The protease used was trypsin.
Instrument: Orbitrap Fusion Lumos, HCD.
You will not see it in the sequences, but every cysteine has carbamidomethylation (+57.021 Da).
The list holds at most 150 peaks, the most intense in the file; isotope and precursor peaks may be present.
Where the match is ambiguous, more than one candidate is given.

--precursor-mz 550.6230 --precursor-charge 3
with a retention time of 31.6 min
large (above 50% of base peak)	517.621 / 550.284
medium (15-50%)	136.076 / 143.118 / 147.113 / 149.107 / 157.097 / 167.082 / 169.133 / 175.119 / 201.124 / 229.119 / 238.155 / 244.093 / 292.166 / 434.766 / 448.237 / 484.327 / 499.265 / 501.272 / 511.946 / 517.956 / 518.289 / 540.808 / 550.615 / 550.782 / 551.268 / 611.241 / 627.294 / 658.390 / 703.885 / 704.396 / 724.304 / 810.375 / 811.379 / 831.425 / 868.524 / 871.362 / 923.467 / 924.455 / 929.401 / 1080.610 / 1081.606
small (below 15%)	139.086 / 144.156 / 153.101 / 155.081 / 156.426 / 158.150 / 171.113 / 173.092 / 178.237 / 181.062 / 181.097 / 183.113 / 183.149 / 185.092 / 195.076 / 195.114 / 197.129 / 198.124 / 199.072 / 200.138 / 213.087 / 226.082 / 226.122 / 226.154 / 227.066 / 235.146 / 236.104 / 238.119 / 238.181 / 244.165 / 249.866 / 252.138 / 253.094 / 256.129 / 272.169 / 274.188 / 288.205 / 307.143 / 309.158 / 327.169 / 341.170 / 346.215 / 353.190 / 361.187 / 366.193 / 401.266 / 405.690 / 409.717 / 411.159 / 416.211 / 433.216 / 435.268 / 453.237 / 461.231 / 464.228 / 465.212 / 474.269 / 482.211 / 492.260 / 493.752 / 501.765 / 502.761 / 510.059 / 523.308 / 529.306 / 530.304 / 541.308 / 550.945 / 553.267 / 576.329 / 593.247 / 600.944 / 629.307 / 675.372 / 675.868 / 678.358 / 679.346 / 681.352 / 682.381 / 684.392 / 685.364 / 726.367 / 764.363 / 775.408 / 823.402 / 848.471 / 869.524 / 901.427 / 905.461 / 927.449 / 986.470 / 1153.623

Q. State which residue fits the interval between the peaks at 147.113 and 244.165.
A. The difference is 97.052, which corresponds to proline (P), residue mass 97.053.

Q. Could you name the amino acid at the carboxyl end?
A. K (lysine).

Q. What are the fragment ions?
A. 147.113 y1; 226.082 b2-H2O; 226.154 y2-H2O; 227.066 b2-NH3; 244.093 b2; 244.165 y2; 434.766 y8 2+; 435.268 y8 2+ isotope; 540.808 y10 2+; 541.308 y10 2+ isotope; 576.329 y11 2+; 658.390 y6; 675.372 y13 2+; 675.868 y13 2+ isotope; 703.885 y14 2+; 868.524 y8; 869.524 y8 isotope; 1080.610 y10; 1081.606 y10 isotope

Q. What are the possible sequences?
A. DQGPTAPDPLKTQGPK, 99%

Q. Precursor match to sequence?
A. The calculated m/z equals 550.6213; accordingly, the error equals +3.1 ppm.

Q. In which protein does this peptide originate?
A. Microtubule-associated protein 6 (Map6, Q7TSJ2), residues 863 to 878.

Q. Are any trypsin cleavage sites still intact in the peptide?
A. 1 missed, following K11.